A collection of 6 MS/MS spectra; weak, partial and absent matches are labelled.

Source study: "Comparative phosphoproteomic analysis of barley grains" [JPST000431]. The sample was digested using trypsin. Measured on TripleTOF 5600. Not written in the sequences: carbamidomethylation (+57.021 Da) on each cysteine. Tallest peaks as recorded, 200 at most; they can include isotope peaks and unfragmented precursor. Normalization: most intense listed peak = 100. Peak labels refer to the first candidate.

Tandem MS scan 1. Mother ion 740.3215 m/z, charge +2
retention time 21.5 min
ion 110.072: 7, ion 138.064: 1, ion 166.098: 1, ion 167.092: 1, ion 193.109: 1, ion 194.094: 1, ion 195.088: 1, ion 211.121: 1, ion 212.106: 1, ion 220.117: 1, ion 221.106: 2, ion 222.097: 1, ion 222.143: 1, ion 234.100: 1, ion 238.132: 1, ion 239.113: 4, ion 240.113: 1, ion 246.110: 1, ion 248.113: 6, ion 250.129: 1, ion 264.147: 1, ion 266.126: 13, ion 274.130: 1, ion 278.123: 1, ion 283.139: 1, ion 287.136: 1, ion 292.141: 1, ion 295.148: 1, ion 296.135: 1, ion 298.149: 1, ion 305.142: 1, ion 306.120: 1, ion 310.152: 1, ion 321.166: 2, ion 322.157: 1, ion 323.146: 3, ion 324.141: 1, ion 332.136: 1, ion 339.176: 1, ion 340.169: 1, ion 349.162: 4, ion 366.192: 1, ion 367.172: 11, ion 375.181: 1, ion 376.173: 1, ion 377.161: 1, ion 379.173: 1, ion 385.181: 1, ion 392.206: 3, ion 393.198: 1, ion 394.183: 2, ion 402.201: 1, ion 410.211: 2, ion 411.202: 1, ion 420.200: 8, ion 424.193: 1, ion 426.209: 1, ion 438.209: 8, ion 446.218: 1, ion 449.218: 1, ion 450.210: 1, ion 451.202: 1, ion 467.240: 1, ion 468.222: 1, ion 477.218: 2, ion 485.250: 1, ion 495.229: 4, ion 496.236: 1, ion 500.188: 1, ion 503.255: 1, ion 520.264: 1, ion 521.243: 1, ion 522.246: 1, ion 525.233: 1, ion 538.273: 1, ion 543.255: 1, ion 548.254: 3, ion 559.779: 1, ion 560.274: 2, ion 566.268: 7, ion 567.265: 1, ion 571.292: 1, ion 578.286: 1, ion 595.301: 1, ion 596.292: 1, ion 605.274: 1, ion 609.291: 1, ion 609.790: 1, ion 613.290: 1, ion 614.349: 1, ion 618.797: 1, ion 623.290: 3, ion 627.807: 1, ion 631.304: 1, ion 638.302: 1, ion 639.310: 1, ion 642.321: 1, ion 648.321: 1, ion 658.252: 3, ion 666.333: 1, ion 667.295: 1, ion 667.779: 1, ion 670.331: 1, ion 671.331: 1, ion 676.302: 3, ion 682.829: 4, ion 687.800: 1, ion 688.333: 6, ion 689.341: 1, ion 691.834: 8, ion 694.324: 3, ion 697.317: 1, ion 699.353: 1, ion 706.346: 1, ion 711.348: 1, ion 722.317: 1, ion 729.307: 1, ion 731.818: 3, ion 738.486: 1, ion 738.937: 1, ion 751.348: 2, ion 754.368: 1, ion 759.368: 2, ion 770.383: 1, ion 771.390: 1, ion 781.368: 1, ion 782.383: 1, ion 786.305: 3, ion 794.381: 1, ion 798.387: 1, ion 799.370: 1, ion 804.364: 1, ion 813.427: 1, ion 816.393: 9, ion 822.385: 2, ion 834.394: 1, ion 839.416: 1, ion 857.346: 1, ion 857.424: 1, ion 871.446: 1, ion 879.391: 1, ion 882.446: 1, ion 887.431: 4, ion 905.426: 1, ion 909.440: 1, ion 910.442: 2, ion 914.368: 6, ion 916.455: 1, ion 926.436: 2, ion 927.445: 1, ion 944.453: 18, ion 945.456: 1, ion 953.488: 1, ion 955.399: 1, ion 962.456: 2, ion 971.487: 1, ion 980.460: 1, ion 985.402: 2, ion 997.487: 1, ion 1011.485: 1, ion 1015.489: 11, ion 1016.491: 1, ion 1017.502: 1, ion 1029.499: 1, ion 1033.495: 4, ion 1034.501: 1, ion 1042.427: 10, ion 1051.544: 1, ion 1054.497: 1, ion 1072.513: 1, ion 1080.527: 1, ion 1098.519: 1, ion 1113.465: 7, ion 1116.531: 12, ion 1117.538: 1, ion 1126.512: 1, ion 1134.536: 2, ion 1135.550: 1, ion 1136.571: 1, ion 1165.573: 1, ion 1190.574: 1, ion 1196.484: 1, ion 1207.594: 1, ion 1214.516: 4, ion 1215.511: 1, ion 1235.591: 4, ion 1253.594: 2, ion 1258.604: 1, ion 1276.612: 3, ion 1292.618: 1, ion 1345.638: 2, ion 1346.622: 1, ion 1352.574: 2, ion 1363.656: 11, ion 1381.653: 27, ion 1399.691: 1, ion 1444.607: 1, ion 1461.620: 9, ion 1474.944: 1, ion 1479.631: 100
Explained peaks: 500.188 (y4), 658.252 (y6 +GT), 786.305 (y8 +GA), 857.346 (y9 +A), 914.368 (y10 +G), 985.402 (y11 +A), 1042.427 (y12 +G), 1113.465 (y13 +A), 1214.516 (y14 +T), 266.126 (b3 +AGH), 367.172 (b4 +T), 438.209 (b5 +A), 495.229 (b6 +G), 566.268 (b7 +A), 623.290 (b8 +G), 694.324 (b9 +A), 751.348 (b10 +G), 376.173 (b10^2), 822.385 (b11 +A), 879.391 (b12 +G), 980.460 (b13 +T), 1136.571 (b14 +R), 1207.594 (b15 +A), 246.110 (y3-H3PO4), 503.255 (y5-H3PO4), 560.274 (y6-H3PO4), 631.304 (y7-H3PO4), 688.333 (y8-H3PO4), 759.368 (y9-H3PO4), 816.393 (y10-H3PO4), 887.431 (y11-H3PO4), 944.453 (y12-H3PO4), 1015.489 (y13-H3PO4), 1116.531 (y14-H3PO4), 1253.594 (y15-H3PO4), 667.295 (y15-H2O^2), 667.779 (y15-NH3^2), 248.113 (b3-H2O), 349.162 (b4-H2O), 420.200 (b5-H2O), 477.218 (b6-H2O), 548.254 (b7-H2O), 605.274 (b8-H2O), 804.364 (b11-H2O), 962.456 (b13-H2O), 559.779 (b14-H2O^2), 1190.574 (b15-NH3), 595.301 (b15-H2O^2), 1276.612 (b16-H2O), 639.310 (b16-NH3^2), 238.132 (a3), 339.176 (a4), 410.211 (a5), 538.273 (a7), 666.333 (a9), 731.818 (p-NH3^2), 1479.631 (p), 167.092 (int GH-CO), 195.088 (int GH), 211.121 (int HT-CO), 239.113 (int HT), 278.123 (int GHT-H2O), 287.136 (int GAGT), 292.141 (int HTA-H2O), 296.135 (int GHT), 310.152 (int HTA), 110.072 (immonium H), 496.236 (b6 iso1), 689.341 (y8-H3PO4 iso1), 945.456 (y12-H3PO4 iso1), 1016.491 (y13-H3PO4 iso1), 1017.502 (y13-H3PO4 iso2), 1117.538 (y14-H3PO4 iso1), 1215.511 (y14 iso1)
ID: AGHTAGAGAGAGTRASS(ph)
How sure: probable, 85%
Other possibilities: AGHTAGAGAGAGTRAS(ph)S (outside chance, 15%)
Same sequence; the site is what is uncertain.

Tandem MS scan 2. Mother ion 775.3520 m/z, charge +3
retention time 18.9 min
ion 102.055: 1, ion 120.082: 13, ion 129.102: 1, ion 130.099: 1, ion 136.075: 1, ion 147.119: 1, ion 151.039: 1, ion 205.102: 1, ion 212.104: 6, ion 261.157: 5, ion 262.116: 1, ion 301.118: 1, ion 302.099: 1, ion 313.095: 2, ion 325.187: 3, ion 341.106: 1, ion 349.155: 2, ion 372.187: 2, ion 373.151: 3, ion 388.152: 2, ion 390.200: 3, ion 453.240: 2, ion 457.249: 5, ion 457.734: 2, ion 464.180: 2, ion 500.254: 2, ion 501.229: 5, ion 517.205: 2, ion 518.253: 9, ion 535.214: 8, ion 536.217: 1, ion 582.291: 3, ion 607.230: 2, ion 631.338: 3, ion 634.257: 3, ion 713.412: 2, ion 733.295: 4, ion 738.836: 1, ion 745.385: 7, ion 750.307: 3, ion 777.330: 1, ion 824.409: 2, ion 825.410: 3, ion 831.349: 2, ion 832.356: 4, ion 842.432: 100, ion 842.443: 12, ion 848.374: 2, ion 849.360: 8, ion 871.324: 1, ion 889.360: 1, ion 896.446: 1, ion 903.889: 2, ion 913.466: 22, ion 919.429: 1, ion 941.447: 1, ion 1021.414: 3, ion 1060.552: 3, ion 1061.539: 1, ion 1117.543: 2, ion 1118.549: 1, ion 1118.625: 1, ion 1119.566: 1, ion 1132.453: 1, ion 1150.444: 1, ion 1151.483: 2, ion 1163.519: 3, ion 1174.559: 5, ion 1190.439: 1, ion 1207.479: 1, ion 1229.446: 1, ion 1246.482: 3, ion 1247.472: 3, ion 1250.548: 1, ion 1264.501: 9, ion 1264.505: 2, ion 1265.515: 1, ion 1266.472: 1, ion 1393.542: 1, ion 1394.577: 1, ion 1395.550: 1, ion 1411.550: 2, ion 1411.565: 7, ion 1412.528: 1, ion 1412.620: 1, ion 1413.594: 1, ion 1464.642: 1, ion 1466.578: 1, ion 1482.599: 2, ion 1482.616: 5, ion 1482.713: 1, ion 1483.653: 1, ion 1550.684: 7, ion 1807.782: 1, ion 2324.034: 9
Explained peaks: 261.157 (y2 +NK), 390.200 (y3 +E), 518.253 (y4 +Q), 631.338 (y5 +I), 745.385 (y6 +N), 842.432 (y7 +P), 913.466 (y8 +A), 457.249 (y8^2), 1060.552 (y9 +F), 1117.543 (y10 +G), 349.155 (b3 +YGQ), 464.180 (b4 +D), 535.214 (b5 +A), 750.307 (b7 +TN), 849.360 (b8 +V), 1021.414 (b10 +GD), 1150.444 (b11 +E), 1207.479 (b12 +G), 1264.505 (b13 +G), 1411.565 (b14 +F), 1482.616 (b15 +A), 129.102 (y1-H2O), 372.187 (y3-H2O), 500.254 (y4-H2O), 501.229 (y4-NH3), 824.409 (y7-H2O), 825.410 (y7-NH3), 896.446 (y8-NH3), 517.205 (b5-H2O), 831.349 (b8-H2O), 832.356 (b8-NH3), 889.360 (b9-NH3), 1132.453 (b11-H2O), 1190.439 (b12-NH3), 1246.482 (b13-H2O), 1393.542 (b14-H2O), 2324.034 (p), 212.104 (int PN), 262.116 (int GGF), 302.099 (int GDE), 325.187 (int PNI), 582.291 (int PNIQE), 102.055 (immonium E), 120.082 (immonium F), 136.075 (immonium Y), 536.217 (b5 iso1), 1118.549 (y10 iso1), 1265.515 (b13 iso1)
ID: YGQDATNVGDEGGFAPNIQENK
How sure: secure, 99%

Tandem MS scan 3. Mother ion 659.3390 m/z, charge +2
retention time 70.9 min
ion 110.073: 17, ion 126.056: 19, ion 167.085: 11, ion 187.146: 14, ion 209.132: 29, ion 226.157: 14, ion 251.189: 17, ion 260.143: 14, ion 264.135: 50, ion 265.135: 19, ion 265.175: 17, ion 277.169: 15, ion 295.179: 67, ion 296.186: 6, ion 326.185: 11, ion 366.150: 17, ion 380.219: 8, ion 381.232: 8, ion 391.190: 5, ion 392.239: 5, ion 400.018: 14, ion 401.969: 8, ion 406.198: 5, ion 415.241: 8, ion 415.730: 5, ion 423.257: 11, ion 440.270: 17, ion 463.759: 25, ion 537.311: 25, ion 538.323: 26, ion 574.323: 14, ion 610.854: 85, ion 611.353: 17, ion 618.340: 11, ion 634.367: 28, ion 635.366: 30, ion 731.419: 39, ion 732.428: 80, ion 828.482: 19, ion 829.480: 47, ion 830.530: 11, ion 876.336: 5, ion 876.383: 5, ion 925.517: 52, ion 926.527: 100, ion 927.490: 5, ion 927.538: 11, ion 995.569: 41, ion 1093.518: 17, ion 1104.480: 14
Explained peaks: 440.270 (y4), 537.311 (y5 +P), 634.367 (y6 +P), 731.419 (y7 +P), 828.482 (y8 +P), 925.517 (y9 +P), 226.157 (b2 +KP), 391.190 (b7^2), 326.185 (y3-NH3), 209.132 (b2-NH3), 295.179 (b3-H3PO4), 392.239 (b4-H3PO4)
ID: KPS(ph)PPPPPPPAR
How sure: secure, 99%

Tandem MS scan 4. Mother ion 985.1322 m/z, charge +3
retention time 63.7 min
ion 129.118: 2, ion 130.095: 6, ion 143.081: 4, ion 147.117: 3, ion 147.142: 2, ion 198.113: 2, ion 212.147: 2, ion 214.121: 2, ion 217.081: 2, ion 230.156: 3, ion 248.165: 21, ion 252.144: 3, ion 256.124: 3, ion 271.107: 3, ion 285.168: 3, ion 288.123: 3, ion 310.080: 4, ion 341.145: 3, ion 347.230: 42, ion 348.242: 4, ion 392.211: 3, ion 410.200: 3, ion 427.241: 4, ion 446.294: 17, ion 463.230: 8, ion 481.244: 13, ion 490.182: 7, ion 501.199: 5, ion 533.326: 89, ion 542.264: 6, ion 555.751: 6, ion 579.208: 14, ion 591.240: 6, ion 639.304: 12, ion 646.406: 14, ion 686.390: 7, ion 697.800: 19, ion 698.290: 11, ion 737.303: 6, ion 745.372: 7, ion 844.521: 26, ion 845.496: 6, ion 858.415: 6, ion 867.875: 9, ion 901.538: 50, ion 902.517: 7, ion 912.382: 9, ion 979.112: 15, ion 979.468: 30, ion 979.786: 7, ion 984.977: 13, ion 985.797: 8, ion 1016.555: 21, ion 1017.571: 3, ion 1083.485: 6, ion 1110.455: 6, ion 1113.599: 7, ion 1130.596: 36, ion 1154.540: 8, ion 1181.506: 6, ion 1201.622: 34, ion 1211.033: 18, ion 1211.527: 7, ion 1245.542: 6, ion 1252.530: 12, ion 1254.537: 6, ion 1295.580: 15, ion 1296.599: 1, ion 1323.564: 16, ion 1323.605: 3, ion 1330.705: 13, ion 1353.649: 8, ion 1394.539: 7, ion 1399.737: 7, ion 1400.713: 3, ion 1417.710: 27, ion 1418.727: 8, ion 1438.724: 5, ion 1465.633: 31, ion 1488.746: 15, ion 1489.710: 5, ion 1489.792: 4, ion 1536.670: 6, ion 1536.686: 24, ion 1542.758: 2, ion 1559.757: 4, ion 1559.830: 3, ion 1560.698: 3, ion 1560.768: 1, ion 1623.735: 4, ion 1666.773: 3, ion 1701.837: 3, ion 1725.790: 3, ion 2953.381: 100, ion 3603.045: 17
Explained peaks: 248.165 (y2 +TK), 347.230 (y3 +V), 446.294 (y4 +V), 533.326 (y5 +S), 646.406 (y6 +L), 844.521 (y8 +PT), 901.538 (y9 +G), 1016.555 (y10 +D), 1130.596 (y11 +N), 1201.622 (y12 +A), 1330.705 (y13 +E), 1417.710 (y14 +S), 1488.746 (y15 +A), 1701.837 (y18 +AAA), 143.081 (b2 +AA), 310.080 (b3 +S(ph)), 579.208 (b6 +PTA), 1110.455 (b13), 1181.506 (b14 +A), 1252.530 (b15 +A), 1323.564 (b16 +A), 1465.633 (b18 +AA), 1536.670 (b19 +A), 1113.599 (y11-NH3), 1400.713 (y14-NH3), 1542.758 (y16-NH3), 410.200 (b5-H3PO4), 481.244 (b6-H3PO4), 639.304 (b8-H3PO4), 1083.485 (b14-H3PO4), 1154.540 (b15-H3PO4), 1296.599 (b17-H3PO4), 1725.790 (b22-H3PO4), 979.112 (p-H2O^3), 979.468 (p-NH3^3), 2953.381 (p), 217.081 (int SE)
ID: AAS(ph)PTASASGSAAAAAAAASEANDGPTLSVVTK
How sure: probable, 95%

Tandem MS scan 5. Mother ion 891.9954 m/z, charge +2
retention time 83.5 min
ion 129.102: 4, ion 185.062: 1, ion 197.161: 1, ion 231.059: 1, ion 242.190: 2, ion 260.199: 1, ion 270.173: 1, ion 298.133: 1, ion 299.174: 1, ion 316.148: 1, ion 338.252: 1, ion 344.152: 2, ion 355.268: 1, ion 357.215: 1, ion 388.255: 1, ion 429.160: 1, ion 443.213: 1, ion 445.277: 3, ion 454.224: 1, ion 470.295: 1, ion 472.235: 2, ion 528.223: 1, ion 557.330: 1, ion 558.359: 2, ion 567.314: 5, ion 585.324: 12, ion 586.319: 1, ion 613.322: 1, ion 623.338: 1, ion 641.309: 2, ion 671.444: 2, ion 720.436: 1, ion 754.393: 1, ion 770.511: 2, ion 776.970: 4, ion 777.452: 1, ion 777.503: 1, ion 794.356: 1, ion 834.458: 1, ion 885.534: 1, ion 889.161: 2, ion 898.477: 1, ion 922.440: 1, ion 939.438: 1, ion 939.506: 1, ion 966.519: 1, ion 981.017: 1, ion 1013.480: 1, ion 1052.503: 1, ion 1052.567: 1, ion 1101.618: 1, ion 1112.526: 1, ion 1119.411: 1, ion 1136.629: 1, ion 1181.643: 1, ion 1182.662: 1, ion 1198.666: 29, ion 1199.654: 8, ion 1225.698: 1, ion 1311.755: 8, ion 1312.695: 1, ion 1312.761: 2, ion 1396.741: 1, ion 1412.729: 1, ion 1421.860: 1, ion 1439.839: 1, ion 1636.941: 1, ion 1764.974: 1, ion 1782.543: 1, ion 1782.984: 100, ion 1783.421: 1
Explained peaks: 260.199 (y2 +IK), 388.255 (y3 +Q), 445.277 (y4 +G), 558.359 (y5 +L), 671.444 (y6 +L), 770.511 (y7 +V), 885.534 (y8 +D), 1101.618 (y10 +TD), 1198.666 (y11 +P), 1311.755 (y12 +L), 1439.839 (y13 +K), 720.436 (y13^2), 776.970 (y14^2 +L), 231.059 (b2 +DD), 472.235 (b4 +LK), 585.324 (b5 +L), 1013.480 (b9), 613.322 (b11^2 +VL), 129.102 (y1-H2O), 1181.643 (y11-NH3), 454.224 (b4-H2O), 567.314 (b5-H2O), 316.148 (a3), 557.330 (a5), 1782.984 (p), 355.268 (int LKL), 357.215 (int DLK), 429.160 (int PTDD), 443.213 (int DDVL), 470.295 (int DLKL), 641.309 (int PTDDVL), 1312.761 (y12 iso1)
ID: DDLKLPTDDVLLGQIK
How sure: secure, 99%

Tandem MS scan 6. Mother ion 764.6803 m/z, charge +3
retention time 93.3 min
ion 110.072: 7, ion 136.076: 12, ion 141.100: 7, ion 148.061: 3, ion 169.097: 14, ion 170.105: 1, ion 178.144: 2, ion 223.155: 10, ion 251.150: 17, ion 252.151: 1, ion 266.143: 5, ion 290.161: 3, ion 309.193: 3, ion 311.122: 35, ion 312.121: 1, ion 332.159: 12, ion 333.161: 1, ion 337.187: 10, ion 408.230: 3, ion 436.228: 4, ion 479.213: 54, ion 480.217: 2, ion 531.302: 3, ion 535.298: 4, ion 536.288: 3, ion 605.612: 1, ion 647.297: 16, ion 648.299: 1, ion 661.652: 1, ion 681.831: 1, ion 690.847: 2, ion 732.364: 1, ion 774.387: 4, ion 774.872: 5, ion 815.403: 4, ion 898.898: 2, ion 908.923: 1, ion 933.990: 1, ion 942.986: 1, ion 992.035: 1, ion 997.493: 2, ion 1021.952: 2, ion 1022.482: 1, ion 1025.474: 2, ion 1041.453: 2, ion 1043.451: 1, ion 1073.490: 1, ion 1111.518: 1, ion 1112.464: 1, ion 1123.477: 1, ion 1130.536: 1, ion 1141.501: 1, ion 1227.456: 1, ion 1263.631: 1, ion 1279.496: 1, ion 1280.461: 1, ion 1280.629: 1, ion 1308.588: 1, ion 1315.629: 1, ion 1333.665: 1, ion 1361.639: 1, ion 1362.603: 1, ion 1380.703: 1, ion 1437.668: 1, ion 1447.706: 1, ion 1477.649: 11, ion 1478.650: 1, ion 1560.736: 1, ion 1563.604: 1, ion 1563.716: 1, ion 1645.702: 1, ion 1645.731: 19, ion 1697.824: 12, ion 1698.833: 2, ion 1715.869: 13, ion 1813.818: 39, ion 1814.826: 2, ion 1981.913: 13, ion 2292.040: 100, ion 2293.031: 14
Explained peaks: 148.061 (y1 +E), 311.122 (y2 +Y), 479.213 (y4 +PA), 647.297 (y6 +PA), 815.403 (y8 +PA), 251.150 (b2 +HL), 436.228 (b5 +GGA), 535.298 (b6 +V), 1141.501 (b11), 1477.649 (b15), 1645.731 (b17 +PA), 1813.818 (b19 +PA), 1981.913 (b21 +PA), 290.161 (b3-H2O), 1123.477 (b11-H2O), 774.387 (b17-H3PO4^2), 1715.869 (b19-H3PO4), 898.898 (b19-NH3^2), 223.155 (a2), 2292.040 (p), 169.097 (int AP), 332.159 (int PAY), 337.187 (int APAP), 110.072 (immonium H), 136.076 (immonium Y), 252.151 (b2 iso1), 333.161 (int PAY iso1), 480.217 (y4 iso1), 648.299 (y6 iso1), 1478.650 (b15 iso1), 1814.826 (b19 iso1), 2293.031 (p iso1)
ID: HLGGAVS(ph)SSQHHGAAPAPAPAYE
How sure: uncertain, 40%
Other possibilities: HLGGAVSS(ph)SQHHGAAPAPAPAYE (outside chance, 25%); HLGGAVSSS(ph)QHHGAAPAPAPAYE (outside chance, 25%)
Same sequence; the site is what is uncertain.